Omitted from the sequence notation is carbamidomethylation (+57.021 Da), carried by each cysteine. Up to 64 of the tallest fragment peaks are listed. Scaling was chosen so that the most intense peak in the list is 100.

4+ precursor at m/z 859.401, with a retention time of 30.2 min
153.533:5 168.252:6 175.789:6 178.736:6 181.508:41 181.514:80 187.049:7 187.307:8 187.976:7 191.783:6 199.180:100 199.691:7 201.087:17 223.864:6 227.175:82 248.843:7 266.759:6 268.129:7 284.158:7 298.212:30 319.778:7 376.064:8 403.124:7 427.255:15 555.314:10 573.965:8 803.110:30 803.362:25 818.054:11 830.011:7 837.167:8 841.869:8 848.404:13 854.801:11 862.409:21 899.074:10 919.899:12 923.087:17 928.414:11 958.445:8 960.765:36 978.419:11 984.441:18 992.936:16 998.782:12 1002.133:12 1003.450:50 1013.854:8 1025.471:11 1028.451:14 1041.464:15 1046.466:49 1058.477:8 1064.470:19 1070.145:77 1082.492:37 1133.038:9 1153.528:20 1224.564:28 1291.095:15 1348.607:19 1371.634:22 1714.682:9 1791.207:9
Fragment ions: [(862.41, "y7"), (1025.47, "y8"), (1082.49, "y9"), (1153.53, "y10"), (1224.56, "y11"), (1371.63, "y12"), (1133.04, "y20++"), (899.07, "y24+++"), (960.77, "y26+++"), (984.44, "y27+++"), (1003.45, "y28+++"), (1046.47, "y29+++"), (1070.15, "y30+++"), (227.18, "b2"), (298.21, "b3"), (427.26, "b4"), (555.31, "b6"), (199.18, "a2"), (201.09, "internal AE")]
ID: LLAEGANADEADEEGRTALHFAAGYGELECVR 0.90
Elemental formula: C145H224N42O53S | Backbone bonds with an ion: 13 of 31 | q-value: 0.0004 | Protein match: STI1/HOP DP domain-containing protein (CHLRE_03g173350v5, A0A2K3DX75) | Protein's organism: Chlamydomonas reinhardtii | Precursor neutral mass: 3433.575 Da

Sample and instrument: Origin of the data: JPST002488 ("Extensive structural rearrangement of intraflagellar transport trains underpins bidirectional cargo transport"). The origin of the sample is Chlamydomonas reinhardtii. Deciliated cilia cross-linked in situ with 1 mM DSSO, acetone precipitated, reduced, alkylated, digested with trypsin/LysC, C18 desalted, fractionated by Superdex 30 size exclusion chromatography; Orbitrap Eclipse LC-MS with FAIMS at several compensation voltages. Peptides were generated by digestion with trypsin. Source instrument: Orbitrap Eclipse.